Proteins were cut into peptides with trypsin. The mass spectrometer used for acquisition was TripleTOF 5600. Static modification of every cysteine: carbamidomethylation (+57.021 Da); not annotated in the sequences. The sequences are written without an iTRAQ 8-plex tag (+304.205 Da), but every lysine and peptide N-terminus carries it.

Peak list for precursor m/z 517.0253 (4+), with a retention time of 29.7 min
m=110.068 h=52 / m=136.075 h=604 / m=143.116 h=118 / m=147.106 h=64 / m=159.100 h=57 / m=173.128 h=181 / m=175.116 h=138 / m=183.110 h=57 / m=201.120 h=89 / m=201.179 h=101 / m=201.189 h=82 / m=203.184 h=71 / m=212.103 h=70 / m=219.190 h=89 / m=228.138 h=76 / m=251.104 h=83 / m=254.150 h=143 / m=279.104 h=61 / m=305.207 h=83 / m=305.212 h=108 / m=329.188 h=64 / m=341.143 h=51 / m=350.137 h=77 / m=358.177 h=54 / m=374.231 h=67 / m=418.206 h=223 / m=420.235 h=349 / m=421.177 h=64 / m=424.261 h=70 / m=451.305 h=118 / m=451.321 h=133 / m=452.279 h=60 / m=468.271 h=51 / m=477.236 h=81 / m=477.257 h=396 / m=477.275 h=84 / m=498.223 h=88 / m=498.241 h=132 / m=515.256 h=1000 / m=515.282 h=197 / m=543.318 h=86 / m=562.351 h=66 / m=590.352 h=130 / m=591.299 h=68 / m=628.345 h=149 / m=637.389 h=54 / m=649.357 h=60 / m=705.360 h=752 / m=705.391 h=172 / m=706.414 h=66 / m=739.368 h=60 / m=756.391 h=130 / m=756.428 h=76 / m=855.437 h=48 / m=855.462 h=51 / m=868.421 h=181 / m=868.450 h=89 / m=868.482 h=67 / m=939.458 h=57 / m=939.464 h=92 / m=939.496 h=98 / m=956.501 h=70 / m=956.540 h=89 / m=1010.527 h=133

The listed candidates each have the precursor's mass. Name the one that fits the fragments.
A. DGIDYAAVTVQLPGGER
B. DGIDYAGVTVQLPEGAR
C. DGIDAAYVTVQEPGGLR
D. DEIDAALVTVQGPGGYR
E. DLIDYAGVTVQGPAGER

A
Matched b and y ion counts: 14 for A, 7 for B, 10 for C, 2 for D and 2 for E.

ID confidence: almost certain, 99%
Explained peaks: 175.12 (y1), 418.21 (y4), 515.26 (y5), 628.35 (y6), 756.39 (y7), 855.46 (y8), 956.50 (y9), 420.24 (b1), 477.26 (b2), 590.35 (b3), 705.36 (b4), 868.45 (b5), 939.46 (b6), 1010.53 (b7), 498.22 (y5-NH3), 739.37 (y7-NH3), 939.50 (y9-NH3), 562.35 (a3), 173.13 (int(VT-CO)), 183.11 (int(VT-H2O)), 201.12 (int(VT)), 212.10 (int(PGG)), 341.14 (int(PGGE)), 136.08 (Y immonium), 305.21 (whole tag)